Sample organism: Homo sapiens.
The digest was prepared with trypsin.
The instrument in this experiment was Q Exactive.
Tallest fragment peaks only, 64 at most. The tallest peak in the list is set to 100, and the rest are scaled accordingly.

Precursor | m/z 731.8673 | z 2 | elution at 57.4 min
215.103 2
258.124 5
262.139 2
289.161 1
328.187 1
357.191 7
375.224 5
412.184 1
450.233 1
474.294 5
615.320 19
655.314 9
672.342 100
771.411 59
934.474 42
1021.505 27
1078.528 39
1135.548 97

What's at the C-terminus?
Residue: arginine (R).

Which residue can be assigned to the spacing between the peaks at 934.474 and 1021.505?
Observed difference: 87.031. Matching residue: serine (S). Residue mass: 87.032.

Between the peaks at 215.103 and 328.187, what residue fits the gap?
gap=113.084; residue=leucine or isoleucine (L/I); residue mass=113.084

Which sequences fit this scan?
VDLGGSYVGPTQNR
Assignment confidence: 99%

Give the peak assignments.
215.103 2 b(2)
258.124 5 ?
262.139 2 ?
289.161 1 y(2)
328.187 1 b(3)
357.191 7 ?
375.224 5 ?
412.184 1 ?
450.233 1 ?
474.294 5 ?
615.320 19 y(5)
655.314 9 y(6)-NH3
672.342 100 y(6)
771.411 59 y(7)
934.474 42 y(8)
1021.505 27 y(9)
1078.528 39 y(10)
1135.548 97 y(11)

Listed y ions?
y2, y5, y6, y7, y8, y9, y10 and y11.

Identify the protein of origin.
Amine oxidase [flavin-containing] B (MAOB, P27338), residues 54 to 67.